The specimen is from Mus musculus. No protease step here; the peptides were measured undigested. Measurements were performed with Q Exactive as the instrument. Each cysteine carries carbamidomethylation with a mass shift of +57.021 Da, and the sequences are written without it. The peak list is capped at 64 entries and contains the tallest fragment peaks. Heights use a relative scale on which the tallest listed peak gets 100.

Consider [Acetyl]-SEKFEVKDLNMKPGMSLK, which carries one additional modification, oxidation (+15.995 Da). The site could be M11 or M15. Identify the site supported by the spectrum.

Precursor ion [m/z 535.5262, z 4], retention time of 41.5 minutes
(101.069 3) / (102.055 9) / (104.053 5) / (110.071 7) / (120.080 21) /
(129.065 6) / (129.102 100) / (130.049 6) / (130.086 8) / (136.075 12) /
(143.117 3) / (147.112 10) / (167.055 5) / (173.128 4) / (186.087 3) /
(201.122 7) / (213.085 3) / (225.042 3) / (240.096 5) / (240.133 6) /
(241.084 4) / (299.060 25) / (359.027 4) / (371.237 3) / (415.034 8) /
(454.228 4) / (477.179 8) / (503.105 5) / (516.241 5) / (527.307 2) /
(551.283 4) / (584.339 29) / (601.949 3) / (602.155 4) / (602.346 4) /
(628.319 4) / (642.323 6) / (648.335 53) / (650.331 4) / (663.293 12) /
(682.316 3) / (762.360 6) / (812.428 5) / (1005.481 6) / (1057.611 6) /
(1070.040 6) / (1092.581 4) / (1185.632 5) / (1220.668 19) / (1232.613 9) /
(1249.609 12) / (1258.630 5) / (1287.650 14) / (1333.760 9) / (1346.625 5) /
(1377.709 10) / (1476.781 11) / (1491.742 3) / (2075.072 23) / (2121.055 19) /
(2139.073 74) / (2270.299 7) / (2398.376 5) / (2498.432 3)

The evidence from y6 at 648.335 and b12 at 1491.742 fits M15 and not M11. Assigned site M15: [Acetyl]-SEKFEVKDLNMKPGM[Oxidation]SLK.

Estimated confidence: 99%
Assigned peaks: a1 at 102.055, imm(M) at 104.053, imm(F) at 120.080, y1-H2O at 129.102, b1 at 130.049, y1-NH3 at 130.086, y1 at 147.112, b2-H2O at 241.084, b4-H2O at 516.241, y5 at 551.283, y6-CH4SO at 584.339, y6 at 648.335, b5 at 663.293, b6 at 762.360, b8 at 1005.481, prec++ at 1070.040, b10 at 1232.613, y11 at 1249.609, b11-NH3 at 1346.625, y12 at 1377.709, y13 at 1476.781, b12 at 1491.742, prec at 2139.073